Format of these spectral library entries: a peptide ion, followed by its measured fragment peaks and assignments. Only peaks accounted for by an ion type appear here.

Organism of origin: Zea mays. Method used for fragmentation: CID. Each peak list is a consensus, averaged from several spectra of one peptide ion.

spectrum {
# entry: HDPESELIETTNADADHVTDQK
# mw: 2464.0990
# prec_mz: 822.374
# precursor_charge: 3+
No.	MZ	rel. int.	assignment
1	253.087	34	b(2)
2	275.161	12	y(2)
3	421.691	24	y(7)²⁺
4	491.241	20	y(4)
5	607.263	19	y(11)²⁺
6	657.787	25	y(12)²⁺
7	708.319	28	y(13)²⁺
8	708.820	31	y(13)²⁺+i
9	727.364	13	y(6)
10	808.339	48	b(7)
11	816.694	88	prec-NH3³⁺
12	842.376	11	y(7)
13	913.433	31	y(8)
14	921.426	23	b(8)
15	1028.436	16	y(9)
16	1029.462	11	b(19)-H2O²⁺
17	1050.454	18	b(9)
18	1095.953	23	b(20)²⁺
19	1099.518	11	y(10)
20	1106.998	55	y(20)²⁺
21	1107.500	100	y(20)²⁺+i
22	1195.513	15	y(11)-H2O
}
Certainty: 0.99

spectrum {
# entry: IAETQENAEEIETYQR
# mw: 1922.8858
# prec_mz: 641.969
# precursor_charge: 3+
No.	MZ	rel. int.	assignment
1	466.236	17	y(3)
2	543.271	14	b(5)
3	567.280	70	y(4)
4	672.312	18	b(6)
5	678.309	24	y(5)-H2O
6	696.321	100	y(5)
7	786.357	21	b(7)
8	787.349	12	b(7)+i
9	809.402	67	y(6)
10	840.361	13	b(8)-NH3
11	857.388	25	b(8)
12	920.438	15	y(7)-H2O
13	938.447	41	y(7)
14	969.406	9	b(9)-NH3
15	986.428	23	b(9)
16	1067.485	11	y(8)
17	1115.473	21	b(10)
}
Certainty: 0.99

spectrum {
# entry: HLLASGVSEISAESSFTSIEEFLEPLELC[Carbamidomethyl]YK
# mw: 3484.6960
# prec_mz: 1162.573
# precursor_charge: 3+
No.	MZ	rel. int.	assignment
1	310.171	11	y(2)
2	470.201	26	y(3)
3	583.284	27	y(4)
4	647.829	9	b(13)²⁺
5	678.385	18	b(7)
6	712.325	13	y(5)
7	725.855	7	b(15)-H2O²⁺
8	799.387	10	b(16)-H2O²⁺
9	849.914	6	b(17)-H2O²⁺
10	858.917	10	b(17)²⁺
11	893.428	11	b(18)-H2O²⁺
12	894.452	16	b(9)
13	922.460	100	y(7)
14	949.967	15	b(19)-H2O²⁺
15	1007.542	22	b(10)
16	1023.494	11	b(20)²⁺
17	1051.501	51	y(8)
18	1088.015	16	b(21)²⁺
19	1094.574	7	b(11)
20	1164.584	17	y(9)
21	1218.091	15	b(23)²⁺
22	1311.653	9	y(10)
23	1440.697	6	y(11)
}
Certainty: 0.99